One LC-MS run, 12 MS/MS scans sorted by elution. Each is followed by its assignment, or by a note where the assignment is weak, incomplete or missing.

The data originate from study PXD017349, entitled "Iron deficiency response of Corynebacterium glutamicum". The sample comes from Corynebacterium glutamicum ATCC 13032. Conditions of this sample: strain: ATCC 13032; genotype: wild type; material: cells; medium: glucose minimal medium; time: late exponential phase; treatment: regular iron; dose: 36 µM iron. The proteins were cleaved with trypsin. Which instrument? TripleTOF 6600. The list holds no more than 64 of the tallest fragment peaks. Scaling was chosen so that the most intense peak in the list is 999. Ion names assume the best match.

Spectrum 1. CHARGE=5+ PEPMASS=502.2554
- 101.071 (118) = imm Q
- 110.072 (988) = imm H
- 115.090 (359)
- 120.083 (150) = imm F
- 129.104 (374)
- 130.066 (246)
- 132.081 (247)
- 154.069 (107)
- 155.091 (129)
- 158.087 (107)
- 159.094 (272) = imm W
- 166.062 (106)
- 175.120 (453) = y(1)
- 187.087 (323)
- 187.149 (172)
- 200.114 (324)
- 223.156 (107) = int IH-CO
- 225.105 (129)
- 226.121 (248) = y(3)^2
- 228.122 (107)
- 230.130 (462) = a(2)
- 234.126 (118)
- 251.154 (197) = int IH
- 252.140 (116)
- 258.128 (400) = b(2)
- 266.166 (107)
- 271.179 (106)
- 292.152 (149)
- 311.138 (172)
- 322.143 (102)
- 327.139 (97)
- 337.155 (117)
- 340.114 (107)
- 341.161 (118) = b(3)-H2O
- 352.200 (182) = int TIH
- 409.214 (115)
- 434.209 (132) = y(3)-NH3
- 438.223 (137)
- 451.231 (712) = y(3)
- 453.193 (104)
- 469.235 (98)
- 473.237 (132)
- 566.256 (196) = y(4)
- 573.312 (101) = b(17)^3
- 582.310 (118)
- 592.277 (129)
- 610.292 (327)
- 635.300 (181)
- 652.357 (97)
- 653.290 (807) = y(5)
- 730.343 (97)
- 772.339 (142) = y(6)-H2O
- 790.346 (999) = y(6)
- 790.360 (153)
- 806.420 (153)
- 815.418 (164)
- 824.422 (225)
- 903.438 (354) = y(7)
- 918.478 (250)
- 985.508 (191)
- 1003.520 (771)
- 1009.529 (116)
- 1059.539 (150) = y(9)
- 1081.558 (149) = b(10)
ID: AWTIHKGDTAPQAAGVIHSDFER
Estimated confidence: 0.90
Calculated monoisotopic mass: 2506.2353 Da | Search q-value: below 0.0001

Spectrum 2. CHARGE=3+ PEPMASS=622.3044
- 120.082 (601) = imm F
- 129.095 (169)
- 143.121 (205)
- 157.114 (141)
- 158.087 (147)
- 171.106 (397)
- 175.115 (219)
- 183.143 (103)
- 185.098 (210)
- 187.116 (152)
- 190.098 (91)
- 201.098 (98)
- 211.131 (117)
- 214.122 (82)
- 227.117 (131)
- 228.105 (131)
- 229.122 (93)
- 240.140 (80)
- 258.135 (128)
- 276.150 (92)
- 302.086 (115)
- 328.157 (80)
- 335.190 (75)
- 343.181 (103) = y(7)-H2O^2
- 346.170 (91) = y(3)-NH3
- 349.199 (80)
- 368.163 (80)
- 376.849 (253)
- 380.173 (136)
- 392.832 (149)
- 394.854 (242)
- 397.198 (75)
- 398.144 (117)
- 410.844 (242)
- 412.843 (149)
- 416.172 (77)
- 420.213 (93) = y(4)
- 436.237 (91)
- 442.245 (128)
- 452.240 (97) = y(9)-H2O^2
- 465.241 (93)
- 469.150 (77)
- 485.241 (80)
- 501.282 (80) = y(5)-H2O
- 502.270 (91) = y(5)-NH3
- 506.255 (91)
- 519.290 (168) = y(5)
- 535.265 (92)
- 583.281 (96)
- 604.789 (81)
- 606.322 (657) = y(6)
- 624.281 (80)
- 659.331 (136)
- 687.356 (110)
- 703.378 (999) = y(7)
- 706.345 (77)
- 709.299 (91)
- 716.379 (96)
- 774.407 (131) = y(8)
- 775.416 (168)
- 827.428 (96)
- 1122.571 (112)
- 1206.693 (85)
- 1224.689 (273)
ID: GLSTGLGDEGGFAPSVGSTR
Estimated confidence: 0.90
Calculated monoisotopic mass: 1863.8963 Da | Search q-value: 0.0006

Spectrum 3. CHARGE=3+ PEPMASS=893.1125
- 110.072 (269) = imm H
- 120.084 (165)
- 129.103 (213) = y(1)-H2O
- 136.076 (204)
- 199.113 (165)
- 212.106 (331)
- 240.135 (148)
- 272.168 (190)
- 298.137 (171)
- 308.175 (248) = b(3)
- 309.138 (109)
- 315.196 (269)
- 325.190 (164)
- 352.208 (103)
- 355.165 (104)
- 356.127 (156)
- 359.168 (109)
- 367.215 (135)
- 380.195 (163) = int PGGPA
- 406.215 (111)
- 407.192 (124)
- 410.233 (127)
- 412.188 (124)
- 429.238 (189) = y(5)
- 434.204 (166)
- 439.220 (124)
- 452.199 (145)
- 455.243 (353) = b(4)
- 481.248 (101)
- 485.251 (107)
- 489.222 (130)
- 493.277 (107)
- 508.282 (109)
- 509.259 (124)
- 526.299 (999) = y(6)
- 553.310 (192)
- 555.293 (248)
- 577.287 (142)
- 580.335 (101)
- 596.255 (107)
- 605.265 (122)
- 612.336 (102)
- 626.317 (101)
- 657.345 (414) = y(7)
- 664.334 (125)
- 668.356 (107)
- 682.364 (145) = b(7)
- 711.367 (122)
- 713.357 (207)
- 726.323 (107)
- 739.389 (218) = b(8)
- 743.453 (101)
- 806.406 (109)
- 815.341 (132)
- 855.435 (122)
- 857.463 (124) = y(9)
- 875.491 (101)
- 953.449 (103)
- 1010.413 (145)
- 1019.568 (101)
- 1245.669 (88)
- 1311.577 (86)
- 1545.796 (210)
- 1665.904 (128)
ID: GLHFVGAGISGGEEGALNGPSIMPGGPAK
Estimated confidence: 0.90
Calculated monoisotopic mass: 2676.3330 Da | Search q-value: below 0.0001

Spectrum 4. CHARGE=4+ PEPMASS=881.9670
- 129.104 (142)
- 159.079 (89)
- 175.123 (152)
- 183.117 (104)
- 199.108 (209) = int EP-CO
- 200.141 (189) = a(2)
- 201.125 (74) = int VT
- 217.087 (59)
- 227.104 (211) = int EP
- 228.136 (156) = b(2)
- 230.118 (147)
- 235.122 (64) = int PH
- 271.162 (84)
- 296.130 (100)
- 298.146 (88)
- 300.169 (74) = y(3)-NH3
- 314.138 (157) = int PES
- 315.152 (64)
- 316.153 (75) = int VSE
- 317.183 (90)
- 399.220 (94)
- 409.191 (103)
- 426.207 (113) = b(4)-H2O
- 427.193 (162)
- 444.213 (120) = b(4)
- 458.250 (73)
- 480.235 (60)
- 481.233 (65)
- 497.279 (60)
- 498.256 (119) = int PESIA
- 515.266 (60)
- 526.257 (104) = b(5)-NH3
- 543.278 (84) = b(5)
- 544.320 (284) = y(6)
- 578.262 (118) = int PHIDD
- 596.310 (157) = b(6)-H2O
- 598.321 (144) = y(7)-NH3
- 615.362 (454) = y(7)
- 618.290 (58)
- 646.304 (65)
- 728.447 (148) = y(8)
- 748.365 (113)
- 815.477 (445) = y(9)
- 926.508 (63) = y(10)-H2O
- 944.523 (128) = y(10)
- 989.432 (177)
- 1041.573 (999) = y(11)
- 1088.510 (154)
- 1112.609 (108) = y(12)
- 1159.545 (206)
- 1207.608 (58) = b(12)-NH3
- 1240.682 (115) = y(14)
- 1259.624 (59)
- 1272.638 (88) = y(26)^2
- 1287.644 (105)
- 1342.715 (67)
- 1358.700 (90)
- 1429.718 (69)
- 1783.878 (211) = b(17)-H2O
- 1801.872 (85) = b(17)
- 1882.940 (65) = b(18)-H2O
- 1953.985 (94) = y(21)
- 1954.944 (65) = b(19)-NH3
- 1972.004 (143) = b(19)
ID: QVSEVAAKPANEPHIDDVALVTGAAPESIAGAVAAR
Estimated confidence: 0.90
Calculated monoisotopic mass: 3523.8271 Da | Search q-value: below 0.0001

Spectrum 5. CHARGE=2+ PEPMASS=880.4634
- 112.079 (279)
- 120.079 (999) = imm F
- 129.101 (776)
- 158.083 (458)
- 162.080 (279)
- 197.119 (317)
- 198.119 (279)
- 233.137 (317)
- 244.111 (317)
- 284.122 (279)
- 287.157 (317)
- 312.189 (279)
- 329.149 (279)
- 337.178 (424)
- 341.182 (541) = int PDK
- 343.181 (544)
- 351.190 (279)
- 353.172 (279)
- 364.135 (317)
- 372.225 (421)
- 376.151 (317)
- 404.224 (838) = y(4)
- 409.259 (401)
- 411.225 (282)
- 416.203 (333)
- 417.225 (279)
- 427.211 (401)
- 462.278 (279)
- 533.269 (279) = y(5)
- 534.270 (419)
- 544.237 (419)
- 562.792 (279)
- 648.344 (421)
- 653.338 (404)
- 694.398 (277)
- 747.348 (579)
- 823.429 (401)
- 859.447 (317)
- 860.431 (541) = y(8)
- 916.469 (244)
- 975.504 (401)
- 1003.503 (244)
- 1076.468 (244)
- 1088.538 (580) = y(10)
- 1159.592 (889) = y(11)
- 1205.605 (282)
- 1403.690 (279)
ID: FLPDKAIDLVDEAASR
Estimated confidence: 0.90
Calculated monoisotopic mass: 1758.9152 Da | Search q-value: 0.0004

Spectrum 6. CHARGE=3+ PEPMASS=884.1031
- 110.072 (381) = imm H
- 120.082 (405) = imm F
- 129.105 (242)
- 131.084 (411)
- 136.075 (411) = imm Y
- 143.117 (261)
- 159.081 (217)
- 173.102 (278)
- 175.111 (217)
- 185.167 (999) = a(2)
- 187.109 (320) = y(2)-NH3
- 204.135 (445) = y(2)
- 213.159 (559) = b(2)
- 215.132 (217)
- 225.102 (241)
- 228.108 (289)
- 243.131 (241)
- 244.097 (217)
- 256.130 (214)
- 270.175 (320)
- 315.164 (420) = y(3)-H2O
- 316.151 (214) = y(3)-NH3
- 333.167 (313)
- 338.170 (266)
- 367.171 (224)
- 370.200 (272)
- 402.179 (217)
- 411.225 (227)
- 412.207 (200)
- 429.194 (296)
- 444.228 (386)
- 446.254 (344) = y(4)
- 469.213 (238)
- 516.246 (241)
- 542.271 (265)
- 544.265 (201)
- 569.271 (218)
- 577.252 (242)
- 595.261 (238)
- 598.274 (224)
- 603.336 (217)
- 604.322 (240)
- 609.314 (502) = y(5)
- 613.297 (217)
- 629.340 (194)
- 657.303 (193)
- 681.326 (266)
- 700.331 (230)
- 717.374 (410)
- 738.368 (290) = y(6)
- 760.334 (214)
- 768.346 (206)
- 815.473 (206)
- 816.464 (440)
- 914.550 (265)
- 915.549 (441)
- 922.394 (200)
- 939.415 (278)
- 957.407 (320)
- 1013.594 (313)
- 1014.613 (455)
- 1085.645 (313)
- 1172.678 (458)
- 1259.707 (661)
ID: VLGLNEDGFSHISTGGGASLEYLEGK
Estimated confidence: 0.60
Lower-ranked matches: another sequence or form [0.40]

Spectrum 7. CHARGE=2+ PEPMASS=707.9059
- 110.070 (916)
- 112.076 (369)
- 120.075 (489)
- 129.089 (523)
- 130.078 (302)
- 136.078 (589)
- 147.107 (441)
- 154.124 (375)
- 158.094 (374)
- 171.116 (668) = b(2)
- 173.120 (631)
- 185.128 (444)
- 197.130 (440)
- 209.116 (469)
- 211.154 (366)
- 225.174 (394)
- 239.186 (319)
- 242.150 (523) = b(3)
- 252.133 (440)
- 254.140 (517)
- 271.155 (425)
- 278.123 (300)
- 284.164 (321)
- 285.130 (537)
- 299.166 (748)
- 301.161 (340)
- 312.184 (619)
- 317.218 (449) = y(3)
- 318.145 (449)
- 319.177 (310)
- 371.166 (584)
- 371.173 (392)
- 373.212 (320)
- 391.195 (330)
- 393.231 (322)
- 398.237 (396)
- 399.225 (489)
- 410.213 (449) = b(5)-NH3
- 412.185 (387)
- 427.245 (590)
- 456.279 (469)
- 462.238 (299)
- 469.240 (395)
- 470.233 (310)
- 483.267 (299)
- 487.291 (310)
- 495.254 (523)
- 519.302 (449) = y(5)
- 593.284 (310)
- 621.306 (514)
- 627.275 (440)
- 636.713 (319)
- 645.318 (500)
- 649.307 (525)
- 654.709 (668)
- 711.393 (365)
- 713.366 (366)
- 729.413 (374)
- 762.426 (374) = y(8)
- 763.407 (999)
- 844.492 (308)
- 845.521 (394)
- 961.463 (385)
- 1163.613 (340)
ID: LGANAILGVSMAVAK
Estimated confidence: 0.90
Calculated monoisotopic mass: 1413.8014 Da | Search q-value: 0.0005

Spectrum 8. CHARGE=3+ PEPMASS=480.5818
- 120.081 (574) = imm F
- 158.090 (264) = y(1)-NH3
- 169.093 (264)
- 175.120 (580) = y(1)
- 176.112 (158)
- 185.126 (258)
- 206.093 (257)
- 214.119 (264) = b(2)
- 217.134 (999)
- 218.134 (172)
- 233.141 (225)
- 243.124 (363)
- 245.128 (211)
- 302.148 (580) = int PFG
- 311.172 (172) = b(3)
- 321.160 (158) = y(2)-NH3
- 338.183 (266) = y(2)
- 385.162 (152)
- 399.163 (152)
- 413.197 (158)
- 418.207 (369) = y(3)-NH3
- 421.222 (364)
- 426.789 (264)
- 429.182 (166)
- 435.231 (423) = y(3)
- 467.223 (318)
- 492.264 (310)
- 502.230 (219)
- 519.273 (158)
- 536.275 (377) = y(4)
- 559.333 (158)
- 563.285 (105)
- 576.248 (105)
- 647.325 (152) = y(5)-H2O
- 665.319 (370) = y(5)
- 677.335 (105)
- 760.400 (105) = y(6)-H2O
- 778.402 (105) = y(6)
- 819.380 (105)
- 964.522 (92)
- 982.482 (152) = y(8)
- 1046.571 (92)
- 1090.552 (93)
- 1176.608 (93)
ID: VNPFGFIETPYR
Estimated confidence: 0.99
Calculated monoisotopic mass: 1438.7245 Da | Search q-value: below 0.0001

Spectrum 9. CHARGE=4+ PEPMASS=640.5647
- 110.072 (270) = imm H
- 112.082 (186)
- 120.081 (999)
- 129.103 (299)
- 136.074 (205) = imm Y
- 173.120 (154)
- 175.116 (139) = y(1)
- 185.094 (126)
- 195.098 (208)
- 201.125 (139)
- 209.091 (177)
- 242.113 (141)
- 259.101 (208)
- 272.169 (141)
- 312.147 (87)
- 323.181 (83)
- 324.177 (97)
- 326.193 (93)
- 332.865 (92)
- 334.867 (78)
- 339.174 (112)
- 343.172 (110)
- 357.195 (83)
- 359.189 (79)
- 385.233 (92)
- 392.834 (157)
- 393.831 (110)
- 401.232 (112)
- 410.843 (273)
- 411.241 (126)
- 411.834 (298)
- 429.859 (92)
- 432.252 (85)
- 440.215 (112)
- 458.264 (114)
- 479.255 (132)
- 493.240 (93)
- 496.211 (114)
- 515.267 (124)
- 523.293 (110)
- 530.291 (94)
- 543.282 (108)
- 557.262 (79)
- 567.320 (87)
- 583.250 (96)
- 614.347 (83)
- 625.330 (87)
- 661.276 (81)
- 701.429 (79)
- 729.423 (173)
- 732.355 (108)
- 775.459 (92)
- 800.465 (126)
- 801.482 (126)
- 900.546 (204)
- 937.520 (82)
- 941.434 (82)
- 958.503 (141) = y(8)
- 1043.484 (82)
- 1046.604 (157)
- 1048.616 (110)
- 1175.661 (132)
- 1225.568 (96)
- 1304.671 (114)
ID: MVHNGIEYADMQVIGEAYHLLR
Estimated confidence: 0.60
Lower-ranked matches: another sequence or form [0.40]

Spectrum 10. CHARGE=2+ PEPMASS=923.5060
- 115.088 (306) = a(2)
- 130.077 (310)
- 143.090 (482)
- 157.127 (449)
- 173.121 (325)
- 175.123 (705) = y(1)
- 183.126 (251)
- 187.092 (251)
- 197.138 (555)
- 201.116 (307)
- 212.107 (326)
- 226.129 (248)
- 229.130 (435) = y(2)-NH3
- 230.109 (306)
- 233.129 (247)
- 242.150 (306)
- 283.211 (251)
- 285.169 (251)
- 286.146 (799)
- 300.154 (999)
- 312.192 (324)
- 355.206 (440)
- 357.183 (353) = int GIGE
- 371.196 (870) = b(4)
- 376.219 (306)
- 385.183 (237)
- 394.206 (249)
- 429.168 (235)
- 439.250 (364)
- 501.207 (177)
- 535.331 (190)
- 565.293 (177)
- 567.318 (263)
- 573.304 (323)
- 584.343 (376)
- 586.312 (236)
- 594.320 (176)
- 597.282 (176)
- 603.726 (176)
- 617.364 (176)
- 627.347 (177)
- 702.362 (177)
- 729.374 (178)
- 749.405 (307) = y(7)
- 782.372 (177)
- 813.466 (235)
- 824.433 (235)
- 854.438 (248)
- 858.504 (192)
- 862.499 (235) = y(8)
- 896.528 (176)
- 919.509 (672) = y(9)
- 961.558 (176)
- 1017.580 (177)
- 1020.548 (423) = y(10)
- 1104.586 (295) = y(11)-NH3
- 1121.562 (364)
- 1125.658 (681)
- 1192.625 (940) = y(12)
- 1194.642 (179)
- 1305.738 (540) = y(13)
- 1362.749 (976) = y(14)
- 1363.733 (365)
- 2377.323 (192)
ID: AALDLGIATTGIGEAVFAR
Estimated confidence: 0.90
Calculated monoisotopic mass: 1844.9996 Da | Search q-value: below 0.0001

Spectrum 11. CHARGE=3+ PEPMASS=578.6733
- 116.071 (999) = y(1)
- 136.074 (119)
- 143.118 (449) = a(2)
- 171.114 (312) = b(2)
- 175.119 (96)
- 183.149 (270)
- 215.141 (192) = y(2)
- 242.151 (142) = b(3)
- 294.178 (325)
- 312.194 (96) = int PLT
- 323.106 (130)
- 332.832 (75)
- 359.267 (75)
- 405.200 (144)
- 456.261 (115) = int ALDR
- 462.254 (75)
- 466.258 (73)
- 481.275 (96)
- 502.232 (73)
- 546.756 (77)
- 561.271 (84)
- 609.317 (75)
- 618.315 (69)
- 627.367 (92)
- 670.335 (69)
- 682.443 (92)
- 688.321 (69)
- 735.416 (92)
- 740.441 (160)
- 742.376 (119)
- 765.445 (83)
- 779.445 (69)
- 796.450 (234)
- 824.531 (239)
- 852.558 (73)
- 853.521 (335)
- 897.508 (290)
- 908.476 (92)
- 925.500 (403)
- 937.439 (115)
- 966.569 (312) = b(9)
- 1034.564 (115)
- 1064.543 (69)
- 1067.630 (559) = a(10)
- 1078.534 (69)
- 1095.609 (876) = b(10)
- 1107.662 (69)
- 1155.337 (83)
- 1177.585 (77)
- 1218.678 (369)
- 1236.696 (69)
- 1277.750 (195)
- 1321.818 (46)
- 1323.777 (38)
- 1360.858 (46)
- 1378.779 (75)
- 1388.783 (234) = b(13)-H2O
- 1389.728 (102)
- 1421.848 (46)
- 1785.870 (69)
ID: AVALDRLLNEPLTLVP
Estimated confidence: 0.90
Calculated monoisotopic mass: 1733.0087 Da | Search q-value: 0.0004

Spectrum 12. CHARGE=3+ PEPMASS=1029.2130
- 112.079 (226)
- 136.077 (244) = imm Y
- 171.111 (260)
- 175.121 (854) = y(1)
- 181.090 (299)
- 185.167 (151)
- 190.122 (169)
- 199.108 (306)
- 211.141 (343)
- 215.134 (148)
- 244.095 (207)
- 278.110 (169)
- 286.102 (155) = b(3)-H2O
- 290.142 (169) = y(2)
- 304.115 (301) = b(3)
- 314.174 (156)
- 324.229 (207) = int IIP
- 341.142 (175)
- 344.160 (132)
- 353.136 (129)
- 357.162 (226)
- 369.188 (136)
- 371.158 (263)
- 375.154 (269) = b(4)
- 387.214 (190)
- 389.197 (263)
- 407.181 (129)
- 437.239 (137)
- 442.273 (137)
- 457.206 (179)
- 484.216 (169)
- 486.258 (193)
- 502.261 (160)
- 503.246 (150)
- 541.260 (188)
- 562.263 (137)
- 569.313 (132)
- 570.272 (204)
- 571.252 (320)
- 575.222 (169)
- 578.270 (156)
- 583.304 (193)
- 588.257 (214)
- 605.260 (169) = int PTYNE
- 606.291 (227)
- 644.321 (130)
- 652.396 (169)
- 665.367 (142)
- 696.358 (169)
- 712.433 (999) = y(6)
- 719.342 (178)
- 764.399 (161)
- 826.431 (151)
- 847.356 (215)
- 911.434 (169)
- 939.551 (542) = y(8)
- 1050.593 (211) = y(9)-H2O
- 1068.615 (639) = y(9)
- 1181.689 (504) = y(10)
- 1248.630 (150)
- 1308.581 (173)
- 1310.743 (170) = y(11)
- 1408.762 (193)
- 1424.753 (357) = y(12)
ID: SSEAVDATTLVIIPTYNELENLPLIVDR
Estimated confidence: 0.90
Calculated monoisotopic mass: 3084.6231 Da | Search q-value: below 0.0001